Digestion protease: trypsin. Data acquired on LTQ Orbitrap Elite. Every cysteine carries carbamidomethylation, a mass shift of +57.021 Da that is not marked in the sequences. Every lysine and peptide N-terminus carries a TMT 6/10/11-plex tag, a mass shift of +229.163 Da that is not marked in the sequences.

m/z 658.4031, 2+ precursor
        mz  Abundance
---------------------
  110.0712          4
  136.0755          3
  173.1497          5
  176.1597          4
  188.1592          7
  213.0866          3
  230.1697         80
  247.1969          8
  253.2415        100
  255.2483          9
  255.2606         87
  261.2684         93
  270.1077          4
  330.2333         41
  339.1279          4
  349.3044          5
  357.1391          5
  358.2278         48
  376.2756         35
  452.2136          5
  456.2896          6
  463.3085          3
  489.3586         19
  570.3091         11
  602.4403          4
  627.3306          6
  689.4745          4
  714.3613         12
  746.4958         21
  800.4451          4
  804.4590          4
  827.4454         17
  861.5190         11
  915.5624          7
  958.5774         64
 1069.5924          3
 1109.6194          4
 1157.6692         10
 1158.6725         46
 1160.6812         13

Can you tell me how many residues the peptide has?
Length: 8 residues.

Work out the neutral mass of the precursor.
1314.792 Da, where the mass equals 2 times (m/z − 1.00728).

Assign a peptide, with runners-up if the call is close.
QPDGSIIK (near certain)

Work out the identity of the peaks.
ion	m/z
tag ion	230.1697
int PDG	270.1077
a1	330.2333
int PDGS	357.1391
b1	358.2278
y1	376.2756
y2	489.3586
b3	570.3091
y3	602.4403
b4	627.3306
y4	689.4745
b5	714.3613
y5	746.4958
b6	827.4454
y6	861.5190
y7	958.5774

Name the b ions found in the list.
b1, b3, b4, b5 and b6.